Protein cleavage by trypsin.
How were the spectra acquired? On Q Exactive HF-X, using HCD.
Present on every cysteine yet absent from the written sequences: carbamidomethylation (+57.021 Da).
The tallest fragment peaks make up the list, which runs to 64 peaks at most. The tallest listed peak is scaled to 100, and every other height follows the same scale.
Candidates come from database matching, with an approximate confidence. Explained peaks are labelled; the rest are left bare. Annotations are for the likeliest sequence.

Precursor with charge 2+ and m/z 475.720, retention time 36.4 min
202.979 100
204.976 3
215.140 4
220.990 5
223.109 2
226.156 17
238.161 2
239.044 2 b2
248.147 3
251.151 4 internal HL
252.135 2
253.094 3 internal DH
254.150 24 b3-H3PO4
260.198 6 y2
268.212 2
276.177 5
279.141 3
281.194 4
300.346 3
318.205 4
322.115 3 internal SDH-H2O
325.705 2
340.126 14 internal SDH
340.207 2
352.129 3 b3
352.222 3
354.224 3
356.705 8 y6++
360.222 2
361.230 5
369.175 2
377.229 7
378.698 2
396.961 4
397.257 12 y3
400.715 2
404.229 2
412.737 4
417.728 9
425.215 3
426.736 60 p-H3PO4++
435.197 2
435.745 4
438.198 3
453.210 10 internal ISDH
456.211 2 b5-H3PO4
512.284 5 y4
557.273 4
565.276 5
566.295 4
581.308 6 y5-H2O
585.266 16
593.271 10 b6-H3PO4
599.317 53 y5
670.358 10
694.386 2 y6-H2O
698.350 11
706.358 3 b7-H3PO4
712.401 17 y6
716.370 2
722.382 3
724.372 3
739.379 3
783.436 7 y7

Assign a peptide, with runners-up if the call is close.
{"S(+79.97)AISDHLK": 0.90}

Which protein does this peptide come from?
CGG triplet repeat-binding protein 1 (CGGBP1, Q9UFW8), residues 56 to 63.

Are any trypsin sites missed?
No, none.

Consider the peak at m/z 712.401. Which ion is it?
It is y6 at m/z 712.401: the last 6 residues (ISDHLK), charge 1+.